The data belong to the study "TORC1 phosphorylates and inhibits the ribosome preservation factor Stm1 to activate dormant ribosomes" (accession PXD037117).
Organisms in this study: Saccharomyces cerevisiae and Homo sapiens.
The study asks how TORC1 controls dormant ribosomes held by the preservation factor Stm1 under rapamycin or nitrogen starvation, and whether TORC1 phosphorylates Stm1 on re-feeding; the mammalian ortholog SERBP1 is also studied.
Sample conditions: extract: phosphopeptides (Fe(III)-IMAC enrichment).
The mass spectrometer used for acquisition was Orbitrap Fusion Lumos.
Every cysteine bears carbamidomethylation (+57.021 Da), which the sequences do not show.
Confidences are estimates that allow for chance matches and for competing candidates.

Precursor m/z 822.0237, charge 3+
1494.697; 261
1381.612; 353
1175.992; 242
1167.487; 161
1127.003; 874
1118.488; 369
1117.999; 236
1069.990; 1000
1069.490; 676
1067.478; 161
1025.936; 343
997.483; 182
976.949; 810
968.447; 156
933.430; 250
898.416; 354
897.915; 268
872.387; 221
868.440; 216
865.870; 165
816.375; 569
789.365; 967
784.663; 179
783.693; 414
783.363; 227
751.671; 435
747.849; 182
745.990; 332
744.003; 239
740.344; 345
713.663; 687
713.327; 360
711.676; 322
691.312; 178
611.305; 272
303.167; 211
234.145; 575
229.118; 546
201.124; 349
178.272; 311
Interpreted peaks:
mz,ion
234.15,y2
611.31,y5
740.34,y6
868.44,y7
997.48,y8
1025.94,y17^2
1118.49,y19^2
745.99,y19^3
1175.99,y20^2
229.12,b2
872.39,b8
1381.61,y12-H3PO4
691.31,y12-H3PO4^2
1494.70,y13-H3PO4
747.85,y13-H3PO4^2
897.92,y15-H3PO4^2
933.43,y16-H3PO4^2
976.95,y17-H3PO4^2
1069.49,y19-H3PO4^2
1127.00,y20-H3PO4^2
1167.49,y20-NH3^2
968.45,b9-NH3
201.12,a2
789.37,parent-H3PO4^3
898.42,y15-H3PO4^2 iso1
1069.99,y19-H3PO4^2 iso1
Match: IDGQSAYHIDS(+79.97)AEEKETFESK [secure]
PTMs: phosphorylation on S11
Chemical formula: C102H155N26O43P
Calculated monoisotopic mass: 2463.0479 Da
Precursor error: +0.6 ppm
Backbone bonds with an ion: 9 of 20
Order not shown by the fragments: G3-Q4, S5-H8, I9-E13, T17-E19, S20-K21